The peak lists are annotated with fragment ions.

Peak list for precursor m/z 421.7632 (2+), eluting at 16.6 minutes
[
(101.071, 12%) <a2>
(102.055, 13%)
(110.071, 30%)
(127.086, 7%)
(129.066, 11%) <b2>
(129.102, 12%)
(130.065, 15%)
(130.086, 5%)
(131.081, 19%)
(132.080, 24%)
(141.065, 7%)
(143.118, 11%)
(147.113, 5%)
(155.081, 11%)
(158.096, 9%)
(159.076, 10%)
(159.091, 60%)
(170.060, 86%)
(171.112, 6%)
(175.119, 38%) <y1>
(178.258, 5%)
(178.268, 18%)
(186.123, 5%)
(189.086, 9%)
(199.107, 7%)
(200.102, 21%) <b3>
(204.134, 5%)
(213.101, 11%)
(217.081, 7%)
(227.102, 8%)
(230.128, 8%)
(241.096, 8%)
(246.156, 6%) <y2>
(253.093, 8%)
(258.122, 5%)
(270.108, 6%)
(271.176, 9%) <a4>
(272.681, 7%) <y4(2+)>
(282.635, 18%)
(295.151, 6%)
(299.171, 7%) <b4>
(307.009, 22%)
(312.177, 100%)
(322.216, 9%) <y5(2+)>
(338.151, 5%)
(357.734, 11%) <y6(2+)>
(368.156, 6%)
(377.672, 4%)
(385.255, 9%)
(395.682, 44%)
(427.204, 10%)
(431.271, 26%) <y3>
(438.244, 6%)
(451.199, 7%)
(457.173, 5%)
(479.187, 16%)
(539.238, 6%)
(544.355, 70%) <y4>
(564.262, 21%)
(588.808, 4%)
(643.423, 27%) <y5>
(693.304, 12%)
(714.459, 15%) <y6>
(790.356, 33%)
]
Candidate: GAAVIK(+57.02)AR - strong, 90%
Modified residues: carbamidomethylation on K6
Elemental formula: C36H67N13O10
Calculated mass: 841.5134 Da
Error: -1.8 ppm
Protein: Malate dehydrogenase (MDH1, A0A2I3MVX8)
Position in protein: 231-238
Residues whose order the peaks leave open: G1-A2

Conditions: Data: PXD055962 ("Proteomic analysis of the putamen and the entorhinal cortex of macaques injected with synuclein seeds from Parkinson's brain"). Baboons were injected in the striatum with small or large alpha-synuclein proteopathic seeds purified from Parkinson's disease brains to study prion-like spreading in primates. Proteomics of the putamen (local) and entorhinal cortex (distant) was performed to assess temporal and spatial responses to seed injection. Sample details: organism: Papio (baboon). Digestion was done with trypsin. Instrument: Orbitrap Fusion Lumos, HCD.